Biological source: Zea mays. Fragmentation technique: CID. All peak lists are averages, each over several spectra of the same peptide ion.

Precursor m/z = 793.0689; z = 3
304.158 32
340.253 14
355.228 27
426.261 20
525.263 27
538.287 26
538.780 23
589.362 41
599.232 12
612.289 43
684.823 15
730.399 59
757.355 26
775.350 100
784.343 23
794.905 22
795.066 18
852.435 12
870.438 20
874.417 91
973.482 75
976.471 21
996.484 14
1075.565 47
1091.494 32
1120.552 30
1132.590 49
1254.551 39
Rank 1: AIVAAEDSLGSAATFVVYSYGSAK [0.90]
PTMs: none | Molecular formula: C107H165N25O36 | Share of listed intensity explained: 51% | Bond coverage: 10 of 23
Peak annotations: 355.228 is b4 | 426.261 is b5 | 525.263 is y5 | 612.289 is y6 | 757.355 is b8 | 775.350 is y7 | 852.435 is b9-H2O | 870.438 is b9 | 874.417 is y8 | 973.482 is y9 | 996.484 is b11-H2O | 1120.552 is y10